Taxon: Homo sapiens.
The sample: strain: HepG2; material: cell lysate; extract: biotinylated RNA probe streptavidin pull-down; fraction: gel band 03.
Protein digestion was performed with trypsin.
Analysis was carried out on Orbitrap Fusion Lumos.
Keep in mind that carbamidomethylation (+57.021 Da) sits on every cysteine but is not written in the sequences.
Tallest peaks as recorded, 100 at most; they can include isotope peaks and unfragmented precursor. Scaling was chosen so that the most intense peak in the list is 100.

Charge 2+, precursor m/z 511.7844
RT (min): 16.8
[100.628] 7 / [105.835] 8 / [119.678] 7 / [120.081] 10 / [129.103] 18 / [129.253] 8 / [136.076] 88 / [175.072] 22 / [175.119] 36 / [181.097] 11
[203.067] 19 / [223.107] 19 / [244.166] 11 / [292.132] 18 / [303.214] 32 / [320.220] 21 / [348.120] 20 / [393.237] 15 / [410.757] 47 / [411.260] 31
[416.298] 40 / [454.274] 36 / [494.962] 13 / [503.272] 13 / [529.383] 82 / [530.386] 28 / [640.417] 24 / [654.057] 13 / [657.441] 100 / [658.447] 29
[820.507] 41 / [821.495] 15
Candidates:
1. DSYQLLKR, 0.99
Explained intensity: 80%
Bonds covered: 7 of 7
Observed mass: 1021.554 Da
Peak labels: 136.076 Y immonium, 175.072 a2, 175.119 y1, 203.067 b2, 292.132 int(YQ), 303.214 y2, 348.120 b3-H2O, 410.757 y6 2+, 411.260 y6 2+ isotope, 416.298 y3, 454.274 y7 2+, 503.272 parent-NH3 2+, 529.383 y4, 530.386 y4 isotope, 640.417 y5-NH3, 657.441 y5, 658.447 y5 isotope, 820.507 y6